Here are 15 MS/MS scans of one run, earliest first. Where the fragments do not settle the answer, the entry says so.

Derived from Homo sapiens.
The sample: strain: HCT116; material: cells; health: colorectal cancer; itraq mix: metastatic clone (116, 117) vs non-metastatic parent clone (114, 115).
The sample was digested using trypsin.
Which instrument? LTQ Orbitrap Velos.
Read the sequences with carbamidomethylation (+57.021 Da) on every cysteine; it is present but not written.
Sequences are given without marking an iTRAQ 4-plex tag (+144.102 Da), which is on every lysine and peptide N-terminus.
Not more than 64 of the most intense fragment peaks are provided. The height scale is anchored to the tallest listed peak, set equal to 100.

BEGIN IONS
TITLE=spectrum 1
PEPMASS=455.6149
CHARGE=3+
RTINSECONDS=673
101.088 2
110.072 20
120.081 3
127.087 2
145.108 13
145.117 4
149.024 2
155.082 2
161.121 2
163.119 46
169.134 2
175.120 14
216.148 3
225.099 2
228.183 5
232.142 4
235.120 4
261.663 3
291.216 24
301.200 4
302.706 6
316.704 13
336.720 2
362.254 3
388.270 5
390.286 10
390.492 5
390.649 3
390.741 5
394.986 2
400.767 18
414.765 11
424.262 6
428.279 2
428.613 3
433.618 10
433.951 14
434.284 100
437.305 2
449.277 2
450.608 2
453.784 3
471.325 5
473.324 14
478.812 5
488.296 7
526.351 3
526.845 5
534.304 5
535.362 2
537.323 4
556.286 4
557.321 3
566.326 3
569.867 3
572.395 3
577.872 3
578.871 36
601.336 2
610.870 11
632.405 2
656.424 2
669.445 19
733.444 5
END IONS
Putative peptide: SQKPVM[Oxidation]VK
Conf.: highly likely
Modifications: oxidation on M6
Residues whose order the peaks leave open: Q2-K3, P4-V5
Assignments: 434.284 [parent-CH4SO+++] | 291.216 [y1] | 669.445 [y5-CH4SO] | 473.324 [y3-CH4SO] | 145.108 [cleaved tag] | 316.704 [b3++] | 414.765 [b5++] | 390.286 [y2] | 733.444 [y5] | 537.323 [y3] | 232.142 [b1] | 572.395 [y4-CH4SO] | 632.405 [b3]

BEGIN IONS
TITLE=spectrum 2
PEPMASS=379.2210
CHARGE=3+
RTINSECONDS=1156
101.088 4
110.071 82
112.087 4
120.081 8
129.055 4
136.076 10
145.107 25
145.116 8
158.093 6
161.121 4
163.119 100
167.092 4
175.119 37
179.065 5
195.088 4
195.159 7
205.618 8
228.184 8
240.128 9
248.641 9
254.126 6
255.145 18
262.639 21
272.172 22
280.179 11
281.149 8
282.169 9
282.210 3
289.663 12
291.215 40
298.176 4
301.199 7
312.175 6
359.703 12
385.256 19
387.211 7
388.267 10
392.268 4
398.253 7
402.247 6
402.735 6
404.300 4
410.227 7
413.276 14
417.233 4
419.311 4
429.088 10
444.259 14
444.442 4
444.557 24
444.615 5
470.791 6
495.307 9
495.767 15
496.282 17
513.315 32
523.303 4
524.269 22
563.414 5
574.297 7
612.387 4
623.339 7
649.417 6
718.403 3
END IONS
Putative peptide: HQNVQLPR
Conf.: almost certain
Modifications: only the fixed ones
Residues whose order the peaks leave open: none
Assignments: 110.071 [Imm-H] | 175.119 [y1] | 513.315 [y4] | 145.107 [cleaved tag] | 524.269 [b3] | 272.172 [y2] | 262.639 [b3++] | 385.256 [y3] | 255.145 [y2-NH3] | 495.307 [y4-H2O] | 282.169 [b1] | 205.618 [b2++] | 410.227 [b2] | 623.339 [b4] | 158.093 [y1-NH3] | 312.175 [b4++] | 254.126 [b3-NH3++] | 612.387 [y5] | 112.087 [Imm-R-NH3]

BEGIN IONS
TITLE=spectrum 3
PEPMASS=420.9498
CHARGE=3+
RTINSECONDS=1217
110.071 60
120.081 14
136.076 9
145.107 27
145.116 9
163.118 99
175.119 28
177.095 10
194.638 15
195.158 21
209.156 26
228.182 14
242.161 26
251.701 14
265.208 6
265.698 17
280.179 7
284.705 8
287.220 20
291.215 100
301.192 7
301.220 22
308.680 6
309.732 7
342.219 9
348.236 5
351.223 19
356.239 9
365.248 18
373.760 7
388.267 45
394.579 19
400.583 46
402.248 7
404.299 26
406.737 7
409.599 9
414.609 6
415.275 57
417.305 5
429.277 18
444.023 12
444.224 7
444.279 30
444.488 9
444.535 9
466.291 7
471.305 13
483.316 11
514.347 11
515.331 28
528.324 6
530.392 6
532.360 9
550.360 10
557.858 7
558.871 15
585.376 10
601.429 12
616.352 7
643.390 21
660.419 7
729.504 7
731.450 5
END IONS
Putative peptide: KLAQQIK
Conf.: almost certain
Modifications: only the fixed ones
Residues whose order the peaks leave open: none
Assignments: 291.215 [y1] | 415.275 [parent-NH3+++] | 515.331 [y3-NH3] | 145.107 [cleaved tag] | 209.156 [b1++] | 404.299 [y2] | 301.220 [b3++] | 643.390 [y4-NH3] | 429.277 [b5++] | 365.248 [b4++] | 265.698 [b2++] | 601.429 [b3] | 514.347 [y3-H2O] | 356.239 [b4-H2O++] | 532.360 [y3] | 660.419 [y4] | 530.392 [b2] | 417.305 [b1] | 731.450 [y5]

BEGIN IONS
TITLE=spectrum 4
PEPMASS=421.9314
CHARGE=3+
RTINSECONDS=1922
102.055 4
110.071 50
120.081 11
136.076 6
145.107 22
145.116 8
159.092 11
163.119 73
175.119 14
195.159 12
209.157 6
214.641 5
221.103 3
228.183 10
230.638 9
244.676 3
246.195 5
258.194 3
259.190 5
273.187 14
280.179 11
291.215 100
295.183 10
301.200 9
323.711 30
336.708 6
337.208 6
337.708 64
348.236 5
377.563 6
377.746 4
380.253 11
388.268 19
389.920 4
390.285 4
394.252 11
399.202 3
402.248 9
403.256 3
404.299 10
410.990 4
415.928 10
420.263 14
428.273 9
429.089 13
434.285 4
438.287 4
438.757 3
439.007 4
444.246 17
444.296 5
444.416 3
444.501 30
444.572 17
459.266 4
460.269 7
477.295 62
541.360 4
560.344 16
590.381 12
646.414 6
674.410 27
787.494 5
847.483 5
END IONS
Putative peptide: KAGEIWK
Conf.: almost certain
Modifications: only the fixed ones
Residues whose order the peaks leave open: none
Assignments: 291.215 [y1] | 337.708 [b4++] | 477.295 [y2] | 674.410 [b4] | 145.107 [cleaved tag] | 273.187 [b3++] | 590.381 [y3] | 159.092 [Imm-W] | 394.252 [b5++] | 415.928 [parent-H2O+++] | 230.638 [y2-NH3++] | 460.269 [y2-NH3] | 646.414 [a4] | 209.157 [b1++] | 847.483 [y6] | 787.494 [b5] | 102.055 [Imm-E] | 244.676 [b2++]

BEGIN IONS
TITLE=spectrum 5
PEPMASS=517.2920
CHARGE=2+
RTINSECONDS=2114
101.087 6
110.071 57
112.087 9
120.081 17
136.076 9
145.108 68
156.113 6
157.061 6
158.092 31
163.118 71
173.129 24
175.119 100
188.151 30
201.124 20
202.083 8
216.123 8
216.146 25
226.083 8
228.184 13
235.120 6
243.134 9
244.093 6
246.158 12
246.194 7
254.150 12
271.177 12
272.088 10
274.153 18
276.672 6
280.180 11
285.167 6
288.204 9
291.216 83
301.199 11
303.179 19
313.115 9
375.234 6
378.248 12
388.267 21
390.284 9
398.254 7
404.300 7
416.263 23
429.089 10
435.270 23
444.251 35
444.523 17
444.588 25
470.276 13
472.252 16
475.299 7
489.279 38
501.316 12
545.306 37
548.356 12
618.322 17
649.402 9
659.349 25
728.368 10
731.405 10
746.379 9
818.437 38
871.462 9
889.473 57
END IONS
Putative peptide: ASLENSLR
Conf.: almost certain
Modifications: only the fixed ones
Residues whose order the peaks leave open: none
Assignments: 175.119 [y1] | 145.108 [cleaved tag] | 818.437 [y7] | 489.279 [y4] | 545.306 [b4] | 158.092 [y1-NH3] | 188.151 [a1] | 659.349 [b5] | 216.146 [b1] | 416.263 [b3] | 388.267 [a3] | 303.179 [b2] | 618.322 [y5] | 472.252 [y4-NH3] | 271.177 [y2-NH3] | 731.405 [y6] | 728.368 [b6-H2O] | 112.087 [Imm-R-NH3] | 746.379 [b6] | 288.204 [y2] | 398.254 [b3-H2O] | 375.234 [y3] | 285.167 [b2-H2O]

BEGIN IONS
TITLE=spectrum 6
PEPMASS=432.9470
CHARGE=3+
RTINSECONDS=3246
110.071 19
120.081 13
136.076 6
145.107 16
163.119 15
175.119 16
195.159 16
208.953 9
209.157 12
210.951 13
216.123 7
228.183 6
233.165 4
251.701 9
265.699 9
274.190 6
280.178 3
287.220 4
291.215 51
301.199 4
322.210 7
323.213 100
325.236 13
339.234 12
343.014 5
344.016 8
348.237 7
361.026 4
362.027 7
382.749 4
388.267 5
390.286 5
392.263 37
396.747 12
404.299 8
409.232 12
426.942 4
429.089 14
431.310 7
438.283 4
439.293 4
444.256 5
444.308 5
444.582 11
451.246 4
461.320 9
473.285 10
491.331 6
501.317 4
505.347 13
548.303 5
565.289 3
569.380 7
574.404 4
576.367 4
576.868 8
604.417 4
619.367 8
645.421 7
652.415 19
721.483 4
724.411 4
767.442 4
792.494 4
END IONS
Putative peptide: KIDFLTK
Conf.: almost certain
Modifications: only the fixed ones
Residues whose order the peaks leave open: none
Assignments: 323.213 [b3++] | 291.215 [y1] | 392.263 [y2] | 652.415 [y4] | 145.107 [cleaved tag] | 120.081 [Imm-F] | 505.347 [y3] | 209.157 [b1++] | 396.747 [b4++] | 265.699 [b2++] | 645.421 [b3] | 274.190 [y1-NH3] | 767.442 [y5] | 426.942 [parent-H2O+++] | 792.494 [b4]

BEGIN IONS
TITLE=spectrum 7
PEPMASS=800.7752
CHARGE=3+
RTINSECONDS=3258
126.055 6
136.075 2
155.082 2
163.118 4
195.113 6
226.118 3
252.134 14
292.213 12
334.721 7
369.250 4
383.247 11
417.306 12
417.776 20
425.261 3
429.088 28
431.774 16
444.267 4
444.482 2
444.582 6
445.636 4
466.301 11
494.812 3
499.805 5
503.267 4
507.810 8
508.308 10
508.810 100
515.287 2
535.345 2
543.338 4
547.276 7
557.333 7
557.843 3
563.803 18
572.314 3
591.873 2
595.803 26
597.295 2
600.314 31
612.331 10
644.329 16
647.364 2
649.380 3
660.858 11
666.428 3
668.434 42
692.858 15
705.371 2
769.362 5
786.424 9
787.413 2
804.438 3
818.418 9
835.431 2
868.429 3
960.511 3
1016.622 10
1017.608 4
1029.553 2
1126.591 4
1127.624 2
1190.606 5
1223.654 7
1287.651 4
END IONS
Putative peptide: KPPGPPPGPPPPQVVQM[Oxidation]YGR
Conf.: almost certain
Modifications: oxidation on M17
Residues whose order the peaks leave open: P2-G4, P7-G8, P12-Q13, V15-R20
Assignments: 508.810 [b8++] | 668.434 [b4] | 595.803 [y10++] | 563.803 [y10-CH4SO++] | 644.329 [y11++] | 431.774 [b6++] | 692.858 [y12++] | 252.134 [internal PPG] | 417.306 [b1] | 660.858 [y12-CH4SO++] | 383.247 [b5++] | 1016.622 [b8] | 612.331 [y11-CH4SO++] | 818.418 [y15++] | 786.424 [y15-CH4SO++] | 1223.654 [y11-CH4SO] | 547.276 [y9++] | 557.333 [b9++] | 334.721 [b4++] | 195.113 [internal PP] | 499.805 [b8-H2O++] | 1190.606 [y10] | 769.362 [y6] | 1126.591 [y10-CH4SO] | 1287.651 [y11] | 503.267 [internal PGPPPG] | 868.429 [y7] | 804.438 [y7-CH4SO] | 557.843 [b9++ M+1] | 226.118 [internal PQ] | 136.075 [Imm-Y] | 705.371 [y6-CH4SO] | 1029.553 [y9-CH4SO] | 155.082 [internal PG]

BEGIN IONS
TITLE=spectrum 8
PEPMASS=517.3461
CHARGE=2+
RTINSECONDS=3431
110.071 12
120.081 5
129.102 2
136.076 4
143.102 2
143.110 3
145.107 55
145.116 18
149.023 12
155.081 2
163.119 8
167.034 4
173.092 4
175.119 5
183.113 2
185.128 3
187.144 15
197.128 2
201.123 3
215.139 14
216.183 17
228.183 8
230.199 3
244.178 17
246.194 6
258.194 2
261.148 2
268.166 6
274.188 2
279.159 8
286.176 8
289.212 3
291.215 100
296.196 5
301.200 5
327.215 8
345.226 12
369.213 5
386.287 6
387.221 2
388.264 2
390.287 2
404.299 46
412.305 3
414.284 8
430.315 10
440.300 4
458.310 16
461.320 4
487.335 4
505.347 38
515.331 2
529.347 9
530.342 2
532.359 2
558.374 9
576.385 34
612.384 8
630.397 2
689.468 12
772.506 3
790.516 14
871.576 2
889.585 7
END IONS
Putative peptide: VTLATLK
Conf.: almost certain
Modifications: only the fixed ones
Residues whose order the peaks leave open: none
Assignments: 291.215 [y1] | 145.107 [cleaved tag] | 404.299 [y2] | 505.347 [y3] | 576.385 [y4] | 244.178 [b1] | 216.183 [a1] | 458.310 [b3] | 187.144 [internal TL-CO] | 790.516 [y6] | 215.139 [internal TL] | 689.468 [y5] | 345.226 [b2] | 430.315 [a3] | 558.374 [y4-H2O] | 529.347 [b4] | 612.384 [b5-H2O] | 286.176 [internal TLA] | 327.215 [b2-H2O] | 268.166 [internal TLA-H2O] | 386.287 [y2-H2O] | 440.300 [b3-H2O] | 487.335 [y3-H2O] | 173.092 [internal AT] | 185.128 [internal LA] | 772.506 [y6-H2O] | 274.188 [y1-NH3] | 387.221 [internal TLAT] | 197.128 [internal TL-H2O] | 530.342 [b4 M+1] | 630.397 [b5] | 155.081 [internal AT-H2O]

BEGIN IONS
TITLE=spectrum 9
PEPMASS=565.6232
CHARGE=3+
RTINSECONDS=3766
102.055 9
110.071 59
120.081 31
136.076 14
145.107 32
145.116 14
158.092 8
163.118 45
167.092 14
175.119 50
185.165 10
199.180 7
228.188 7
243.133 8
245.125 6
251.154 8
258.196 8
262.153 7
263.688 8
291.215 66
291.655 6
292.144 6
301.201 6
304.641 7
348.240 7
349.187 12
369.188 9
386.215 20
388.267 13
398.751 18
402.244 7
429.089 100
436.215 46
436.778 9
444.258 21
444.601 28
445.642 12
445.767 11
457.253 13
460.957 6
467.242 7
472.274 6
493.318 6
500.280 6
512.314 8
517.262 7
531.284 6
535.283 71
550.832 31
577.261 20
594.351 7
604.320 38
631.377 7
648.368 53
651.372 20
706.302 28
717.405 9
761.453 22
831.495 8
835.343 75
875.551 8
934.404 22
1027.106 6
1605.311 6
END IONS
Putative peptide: SESEEEVLLVSSSR
Conf.: almost certain
Modifications: only the fixed ones
Residues whose order the peaks leave open: S1-E4
Assignments: 835.343 [b6] | 535.283 [y5] | 648.368 [y6] | 175.119 [y1] | 436.215 [y4] | 145.107 [cleaved tag] | 706.302 [b5] | 761.453 [y7] | 934.404 [b7] | 577.261 [b4] | 349.187 [y3] | 102.055 [Imm-E] | 158.092 [y1-NH3] | 262.153 [y2] | 245.125 [y2-NH3]

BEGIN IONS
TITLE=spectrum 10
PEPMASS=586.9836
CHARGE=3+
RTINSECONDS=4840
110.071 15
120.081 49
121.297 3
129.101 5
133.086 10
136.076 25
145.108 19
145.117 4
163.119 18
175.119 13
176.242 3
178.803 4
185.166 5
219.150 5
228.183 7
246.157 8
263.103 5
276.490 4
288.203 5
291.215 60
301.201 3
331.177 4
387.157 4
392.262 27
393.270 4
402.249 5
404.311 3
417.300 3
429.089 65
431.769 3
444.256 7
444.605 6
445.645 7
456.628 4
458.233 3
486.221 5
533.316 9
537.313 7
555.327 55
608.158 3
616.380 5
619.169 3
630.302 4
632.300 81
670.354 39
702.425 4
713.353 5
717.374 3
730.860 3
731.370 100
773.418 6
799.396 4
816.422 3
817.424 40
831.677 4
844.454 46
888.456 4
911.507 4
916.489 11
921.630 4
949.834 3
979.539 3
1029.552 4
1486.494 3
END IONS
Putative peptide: unknown

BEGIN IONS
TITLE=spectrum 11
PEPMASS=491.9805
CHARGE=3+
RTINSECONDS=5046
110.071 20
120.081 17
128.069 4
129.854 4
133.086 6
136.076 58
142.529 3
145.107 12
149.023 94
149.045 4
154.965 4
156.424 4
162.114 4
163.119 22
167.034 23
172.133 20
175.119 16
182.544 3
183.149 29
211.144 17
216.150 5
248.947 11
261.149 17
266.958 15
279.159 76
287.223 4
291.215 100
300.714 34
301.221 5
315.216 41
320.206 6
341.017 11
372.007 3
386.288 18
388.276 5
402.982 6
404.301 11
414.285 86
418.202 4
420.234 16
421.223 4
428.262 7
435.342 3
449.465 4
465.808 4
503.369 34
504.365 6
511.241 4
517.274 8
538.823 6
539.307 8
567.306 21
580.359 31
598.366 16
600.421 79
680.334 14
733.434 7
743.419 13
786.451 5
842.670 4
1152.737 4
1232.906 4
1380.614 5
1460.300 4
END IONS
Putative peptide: AVVPSYIPLVK
Conf.: highly likely
Modifications: only the fixed ones
Residues whose order the peaks leave open: P4-S5, Y6-I7, L9-V10
Assignments: 291.215 [y1] | 414.285 [b3] | 600.421 [y4] | 136.076 [Imm-Y] | 315.216 [b2] | 300.714 [y4++] | 503.369 [y3] | 580.359 [y9++] | 183.149 [internal IP-CO] | 386.288 [a3] | 211.144 [internal IP] | 598.366 [b5] | 743.419 [b6-H2O] | 145.107 [cleaved tag] | 504.365 [y3 M+1] | 216.150 [b1] | 301.221 [y4++ M+1] | 287.223 [a2]

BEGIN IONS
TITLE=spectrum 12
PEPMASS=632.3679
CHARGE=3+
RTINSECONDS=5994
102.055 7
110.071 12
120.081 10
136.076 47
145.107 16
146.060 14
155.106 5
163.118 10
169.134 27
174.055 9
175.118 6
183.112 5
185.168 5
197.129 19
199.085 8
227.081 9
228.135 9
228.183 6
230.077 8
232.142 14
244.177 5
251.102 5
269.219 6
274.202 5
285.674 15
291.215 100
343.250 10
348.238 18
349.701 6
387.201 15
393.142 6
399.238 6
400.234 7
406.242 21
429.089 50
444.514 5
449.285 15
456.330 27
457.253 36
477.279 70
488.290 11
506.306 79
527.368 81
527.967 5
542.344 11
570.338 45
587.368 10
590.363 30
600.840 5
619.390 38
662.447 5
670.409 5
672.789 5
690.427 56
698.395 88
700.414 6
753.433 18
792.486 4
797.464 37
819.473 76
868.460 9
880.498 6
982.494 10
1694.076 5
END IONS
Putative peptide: GPLASQISGLYLPYK
Conf.: about even
Assignments: 291.215 [y1] | 698.395 [b6] | 136.076 [Imm-Y] | 570.338 [b5] | 590.363 [y9-H2O++] | 145.107 [cleaved tag] | 542.344 [a5] | 880.498 [b8-H2O] | 670.409 [a6]

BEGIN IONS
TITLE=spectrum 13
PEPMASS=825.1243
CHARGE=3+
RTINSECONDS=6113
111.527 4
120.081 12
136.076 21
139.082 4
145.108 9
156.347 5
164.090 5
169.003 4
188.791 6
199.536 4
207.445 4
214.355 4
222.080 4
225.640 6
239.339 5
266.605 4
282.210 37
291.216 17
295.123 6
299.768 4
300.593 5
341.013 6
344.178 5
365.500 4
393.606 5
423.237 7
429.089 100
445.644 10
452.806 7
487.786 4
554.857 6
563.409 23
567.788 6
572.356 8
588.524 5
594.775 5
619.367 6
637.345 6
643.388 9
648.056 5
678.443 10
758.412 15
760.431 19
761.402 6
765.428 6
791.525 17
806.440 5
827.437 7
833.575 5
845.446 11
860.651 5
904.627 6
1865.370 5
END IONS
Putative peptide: LGGSLADSYLDEGFLLDKK
Conf.: almost certain
Modifications: only the fixed ones
Residues whose order the peaks leave open: L1-L5, Y9-D11, G13-F14
Assignments: 282.210 [y2++] | 563.409 [y2] | 136.076 [Imm-Y] | 791.525 [y4] | 291.216 [y1] | 758.412 [b7] | 120.081 [Imm-F] | 845.446 [b8] | 678.443 [y3] | 145.108 [cleaved tag] | 643.388 [b6] | 572.356 [b5] | 827.437 [b8-H2O] | 452.806 [y5++] | 904.627 [y5] | 554.857 [y7++] | 619.367 [y8++] | 806.440 [y11-NH3++]

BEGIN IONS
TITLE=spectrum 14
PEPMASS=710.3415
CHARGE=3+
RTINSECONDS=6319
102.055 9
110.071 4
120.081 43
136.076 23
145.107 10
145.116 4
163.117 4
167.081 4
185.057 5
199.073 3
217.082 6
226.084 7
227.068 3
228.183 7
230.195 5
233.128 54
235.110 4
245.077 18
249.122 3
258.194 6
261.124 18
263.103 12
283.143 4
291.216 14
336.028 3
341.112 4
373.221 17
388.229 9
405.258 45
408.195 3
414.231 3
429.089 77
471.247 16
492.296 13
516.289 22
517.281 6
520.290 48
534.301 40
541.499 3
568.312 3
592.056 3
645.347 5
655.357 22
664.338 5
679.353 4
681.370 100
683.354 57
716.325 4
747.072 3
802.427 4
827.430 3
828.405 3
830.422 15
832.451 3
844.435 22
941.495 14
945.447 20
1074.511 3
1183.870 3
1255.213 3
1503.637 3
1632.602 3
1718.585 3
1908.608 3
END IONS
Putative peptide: IDFYFDENPYFENK
Conf.: almost certain
Modifications: only the fixed ones
Residues whose order the peaks leave open: E7-N8
Assignments: 681.370 [y4] | 683.354 [b4] | 233.128 [internal PY-CO] | 520.290 [b3] | 405.258 [y2] | 120.081 [Imm-F] | 534.301 [y3] | 136.076 [Imm-Y] | 516.289 [y3-H2O] | 844.435 [y5] | 655.357 [a4] | 945.447 [b6] | 261.124 [internal PY] | 245.077 [internal DE] | 373.221 [b2] | 471.247 [y6++] | 830.422 [b5] | 941.495 [y6] | 291.216 [y1] | 492.296 [a3] | 263.103 [internal DF] | 145.107 [cleaved tag] | 388.229 [y2-NH3] | 102.055 [Imm-E] | 217.082 [internal DE-CO] | 258.194 [b1] | 664.338 [y4-NH3] | 802.427 [a5] | 235.110 [internal DF-CO] | 227.068 [internal DE-H2O] | 408.195 [internal PYF]

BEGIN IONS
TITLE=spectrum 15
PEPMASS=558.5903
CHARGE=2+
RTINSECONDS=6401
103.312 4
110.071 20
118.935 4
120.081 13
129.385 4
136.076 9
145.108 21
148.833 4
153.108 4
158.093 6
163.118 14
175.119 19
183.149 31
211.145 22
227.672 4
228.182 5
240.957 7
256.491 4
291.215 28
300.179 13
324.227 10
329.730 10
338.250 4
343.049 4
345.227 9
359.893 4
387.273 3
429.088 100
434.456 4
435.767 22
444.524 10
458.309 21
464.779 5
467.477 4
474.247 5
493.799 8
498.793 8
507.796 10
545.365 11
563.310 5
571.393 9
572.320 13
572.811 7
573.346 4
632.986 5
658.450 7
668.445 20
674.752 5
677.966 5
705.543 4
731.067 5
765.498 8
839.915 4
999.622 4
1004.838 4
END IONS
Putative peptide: no peptide assigned